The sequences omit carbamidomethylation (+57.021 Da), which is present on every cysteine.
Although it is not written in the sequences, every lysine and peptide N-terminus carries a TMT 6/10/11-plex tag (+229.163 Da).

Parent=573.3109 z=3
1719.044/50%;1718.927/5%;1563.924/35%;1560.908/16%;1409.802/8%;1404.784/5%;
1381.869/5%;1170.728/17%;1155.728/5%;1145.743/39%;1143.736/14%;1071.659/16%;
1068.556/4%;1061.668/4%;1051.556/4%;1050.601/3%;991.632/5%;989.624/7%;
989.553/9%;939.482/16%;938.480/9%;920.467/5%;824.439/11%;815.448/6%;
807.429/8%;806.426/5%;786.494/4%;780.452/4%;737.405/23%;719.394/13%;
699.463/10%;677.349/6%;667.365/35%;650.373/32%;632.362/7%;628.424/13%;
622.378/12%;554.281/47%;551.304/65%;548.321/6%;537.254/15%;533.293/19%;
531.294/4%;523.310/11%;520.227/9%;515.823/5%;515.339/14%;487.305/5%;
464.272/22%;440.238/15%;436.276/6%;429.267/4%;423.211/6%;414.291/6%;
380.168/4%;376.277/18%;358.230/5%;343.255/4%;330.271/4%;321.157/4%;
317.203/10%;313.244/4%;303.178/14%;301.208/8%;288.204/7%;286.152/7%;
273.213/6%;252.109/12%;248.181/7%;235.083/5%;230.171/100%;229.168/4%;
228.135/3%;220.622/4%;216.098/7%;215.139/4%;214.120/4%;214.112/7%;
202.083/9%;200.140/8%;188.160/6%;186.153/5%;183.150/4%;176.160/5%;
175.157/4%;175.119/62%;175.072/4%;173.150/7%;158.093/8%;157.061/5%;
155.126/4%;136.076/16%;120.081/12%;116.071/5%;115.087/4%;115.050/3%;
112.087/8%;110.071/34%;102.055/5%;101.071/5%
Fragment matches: {"175.119": "y1 +R", "303.178": "y2 +Q", "440.238": "y3 +H", "220.622": "y3²⁺", "554.281": "y4 +N", "667.365": "y5 +I", "780.452": "y6 +L", "1068.556": "y9 +SSN", "317.203": "b1 +S", "464.272": "b2 +F", "551.304": "b3 +S", "650.373": "b4 +V", "737.405": "b5 +S", "824.439": "b6 +S", "938.480": "b7 +N", "1051.556": "b8 +L", "158.093": "y1-NH3", "286.152": "y2-NH3", "423.211": "y3-NH3", "537.254": "y4-NH3", "533.293": "b3-H2O", "632.362": "b4-H2O", "719.394": "b5-H2O", "806.426": "b6-H2O", "920.467": "b7-H2O", "436.276": "a2", "523.310": "a3", "622.378": "a4", "157.061": "internal SS-H2O", "175.072": "internal SS", "200.140": "internal NL-CO", "202.083": "internal SN", "228.135": "internal NL", "252.109": "internal NH", "380.168": "internal NHQ", "101.071": "imm(Q)", "110.071": "imm(H)", "112.087": "imm(R-NH3)", "120.081": "imm(F)", "230.171": "whole tag"}
Proposed sequence: SFSVSSNLINHQR
Conf.: 99%
Also possible: nothing close
Bond coverage: 12 of 12 | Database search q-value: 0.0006

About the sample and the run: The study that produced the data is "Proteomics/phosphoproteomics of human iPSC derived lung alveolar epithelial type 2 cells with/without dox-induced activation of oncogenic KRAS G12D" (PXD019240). Taxon: Homo sapiens. Experimental condition: strain: iPSC line with NKX2-1 GFP and SFTPC tdTomato reporters; material: iPSC-derived alveolar epithelial type 2 cells; genotype: doxycycline-inducible KRAS G12D in AAVS1; extract: whole proteome; tmt mix: doxycycline vs vehicle. The peptides come from proteins digested with trypsin. Acquisition instrument: Q Exactive HF-X. Fragments with a clear isotope pattern were recalculated as singly charged ions.